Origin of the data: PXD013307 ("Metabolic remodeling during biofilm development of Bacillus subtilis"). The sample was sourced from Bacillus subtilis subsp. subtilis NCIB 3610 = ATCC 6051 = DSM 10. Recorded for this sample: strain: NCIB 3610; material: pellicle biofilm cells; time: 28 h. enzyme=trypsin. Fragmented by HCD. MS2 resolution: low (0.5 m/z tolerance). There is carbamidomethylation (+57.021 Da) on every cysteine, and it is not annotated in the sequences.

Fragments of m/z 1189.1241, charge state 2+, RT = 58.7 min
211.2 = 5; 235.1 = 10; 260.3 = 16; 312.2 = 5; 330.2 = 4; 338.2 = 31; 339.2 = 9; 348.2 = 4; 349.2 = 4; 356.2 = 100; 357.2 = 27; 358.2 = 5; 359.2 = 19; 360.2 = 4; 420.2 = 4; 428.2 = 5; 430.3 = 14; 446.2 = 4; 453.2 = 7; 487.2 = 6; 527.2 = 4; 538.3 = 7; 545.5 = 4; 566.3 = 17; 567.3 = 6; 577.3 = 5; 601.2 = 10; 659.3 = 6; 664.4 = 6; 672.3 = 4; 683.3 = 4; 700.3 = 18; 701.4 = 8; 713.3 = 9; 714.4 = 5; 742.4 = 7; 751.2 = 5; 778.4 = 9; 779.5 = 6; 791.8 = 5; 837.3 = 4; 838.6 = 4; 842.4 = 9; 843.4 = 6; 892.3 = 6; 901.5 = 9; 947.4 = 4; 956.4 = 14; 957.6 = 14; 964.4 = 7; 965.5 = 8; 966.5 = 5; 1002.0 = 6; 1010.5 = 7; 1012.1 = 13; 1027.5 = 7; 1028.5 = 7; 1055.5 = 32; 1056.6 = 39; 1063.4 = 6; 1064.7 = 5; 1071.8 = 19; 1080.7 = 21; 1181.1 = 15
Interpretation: AFHPIFENVPFNSVNSFAVLK
P(correct): 99%
PTMs: none
Formula: C114H165N27O29
Calculated mass: 2376.2267 Da
Error: +2.9 ppm
Bonds covered: 14 of 20
Order taken from the database: A1-H3, P10-N12, S13-V14, L20-K21
Annotated peaks: 260.3 = y2 | 338.2 = b3-H2O | 356.2 = b3 | 357.2 = b3 M+1 | 359.2 = y3 | 360.2 = y3 M+1 | 430.3 = y4 | 453.2 = b4 | 538.3 = a5 | 566.3 = b5 | 567.3 = b5 M+1 | 577.3 = y5 | 664.4 = y6 | 713.3 = b6 | 714.4 = b6 M+1 | 778.4 = y7 | 842.4 = b7 | 947.4 = y9-NH3 | 956.4 = b8 | 964.4 = y9 | 1027.5 = a9 | 1055.5 = b9